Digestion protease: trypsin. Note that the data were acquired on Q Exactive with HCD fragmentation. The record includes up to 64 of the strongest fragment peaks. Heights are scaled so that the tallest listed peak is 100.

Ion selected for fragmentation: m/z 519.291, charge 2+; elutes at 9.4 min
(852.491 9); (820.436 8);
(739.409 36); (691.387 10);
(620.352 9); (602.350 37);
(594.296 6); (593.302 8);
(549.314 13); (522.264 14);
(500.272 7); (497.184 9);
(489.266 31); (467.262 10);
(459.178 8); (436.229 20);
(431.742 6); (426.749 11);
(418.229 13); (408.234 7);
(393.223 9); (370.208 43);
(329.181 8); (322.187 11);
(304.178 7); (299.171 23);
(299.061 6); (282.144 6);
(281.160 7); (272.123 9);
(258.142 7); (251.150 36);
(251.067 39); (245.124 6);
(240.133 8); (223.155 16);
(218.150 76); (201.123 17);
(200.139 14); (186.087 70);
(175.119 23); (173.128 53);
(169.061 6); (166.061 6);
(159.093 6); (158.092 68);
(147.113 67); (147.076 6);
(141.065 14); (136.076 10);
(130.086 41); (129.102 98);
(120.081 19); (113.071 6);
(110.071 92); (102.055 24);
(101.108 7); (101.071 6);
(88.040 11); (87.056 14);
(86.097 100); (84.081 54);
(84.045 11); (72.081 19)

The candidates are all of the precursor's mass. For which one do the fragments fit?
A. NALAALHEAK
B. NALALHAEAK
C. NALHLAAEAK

C, that is, NALHLAAEAK. b and y ions matched to peaks: 10 for A, 12 for B and 16 for C.

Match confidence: confident
Explained peaks: imm. E-H2O at 84.05; imm. K-NH3 at 84.08; imm. L/I at 86.10; a1 at 87.06; imm. K at 101.11; imm. E at 102.06; imm. H at 110.07; y1-H2O at 129.10; y1-NH3 at 130.09; y1 at 147.11; a2 at 158.09; b2-NH3 at 169.06; b2 at 186.09; y2-H2O at 200.14; y2-NH3 at 201.12; y2 at 218.15; internal LH-CO at 223.16; internal LH at 251.15; internal AAE at 272.12; b3-H2O at 281.16; b3-NH3 at 282.14; b3 at 299.17; internal ALH at 322.19; y3-H2O at 329.18; y7++ at 370.21; internal HLAA at 393.22; a4 at 408.23; y4 at 418.23; y8++ at 426.75; b4 at 436.23; y5 at 489.27; b5 at 549.31; y6 at 602.35; b6 at 620.35; b7 at 691.39; y7 at 739.41; b8 at 820.44; y8 at 852.49